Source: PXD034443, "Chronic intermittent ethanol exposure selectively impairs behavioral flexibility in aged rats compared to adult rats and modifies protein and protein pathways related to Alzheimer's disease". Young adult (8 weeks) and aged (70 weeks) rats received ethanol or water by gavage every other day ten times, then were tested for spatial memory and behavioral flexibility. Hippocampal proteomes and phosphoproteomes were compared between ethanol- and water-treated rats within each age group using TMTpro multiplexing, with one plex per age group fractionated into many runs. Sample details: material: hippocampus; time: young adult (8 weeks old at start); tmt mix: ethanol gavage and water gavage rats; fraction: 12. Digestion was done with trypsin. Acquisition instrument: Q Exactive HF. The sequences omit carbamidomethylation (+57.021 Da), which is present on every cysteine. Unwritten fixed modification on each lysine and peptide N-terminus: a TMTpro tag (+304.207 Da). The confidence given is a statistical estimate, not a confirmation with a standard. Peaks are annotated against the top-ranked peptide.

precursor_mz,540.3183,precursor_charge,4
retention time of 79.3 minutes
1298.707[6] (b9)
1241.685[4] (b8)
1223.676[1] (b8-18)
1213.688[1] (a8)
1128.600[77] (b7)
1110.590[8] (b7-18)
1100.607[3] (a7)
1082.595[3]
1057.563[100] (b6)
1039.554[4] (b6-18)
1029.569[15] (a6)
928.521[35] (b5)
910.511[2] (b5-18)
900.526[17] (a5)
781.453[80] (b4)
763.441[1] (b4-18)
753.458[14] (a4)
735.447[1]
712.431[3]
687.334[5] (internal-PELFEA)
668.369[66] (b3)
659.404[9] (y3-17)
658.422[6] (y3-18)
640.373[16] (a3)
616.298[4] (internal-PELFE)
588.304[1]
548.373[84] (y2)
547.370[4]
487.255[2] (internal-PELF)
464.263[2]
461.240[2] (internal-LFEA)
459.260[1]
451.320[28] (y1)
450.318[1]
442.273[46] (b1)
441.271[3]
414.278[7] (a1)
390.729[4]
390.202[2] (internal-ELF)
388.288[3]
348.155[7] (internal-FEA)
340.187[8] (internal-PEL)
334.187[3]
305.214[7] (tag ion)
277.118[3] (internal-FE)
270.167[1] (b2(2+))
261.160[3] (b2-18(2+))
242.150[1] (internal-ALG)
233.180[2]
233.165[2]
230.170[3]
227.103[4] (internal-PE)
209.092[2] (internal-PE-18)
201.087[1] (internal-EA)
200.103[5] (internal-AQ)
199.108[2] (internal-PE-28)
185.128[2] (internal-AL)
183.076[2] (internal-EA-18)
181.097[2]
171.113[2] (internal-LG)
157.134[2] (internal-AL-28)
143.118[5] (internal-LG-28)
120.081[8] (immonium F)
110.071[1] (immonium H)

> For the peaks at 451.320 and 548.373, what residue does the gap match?
The gap is 97.053, which matches proline (P), residue mass 97.053.

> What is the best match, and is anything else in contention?
HPELFEALGIAQPK
Match confidence: 0.99
Not ruled out: none close

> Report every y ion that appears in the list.
y1 and y2.

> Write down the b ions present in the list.
b1, b2, b3, b4, b5, b6, b7, b8 and b9.

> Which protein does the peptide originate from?
26S proteasome regulatory subunit 8 (Psmc5, P62198), residues 171 to 184.

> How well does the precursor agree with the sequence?
The m/z calculates to 540.3184, so the error is -0.1 ppm.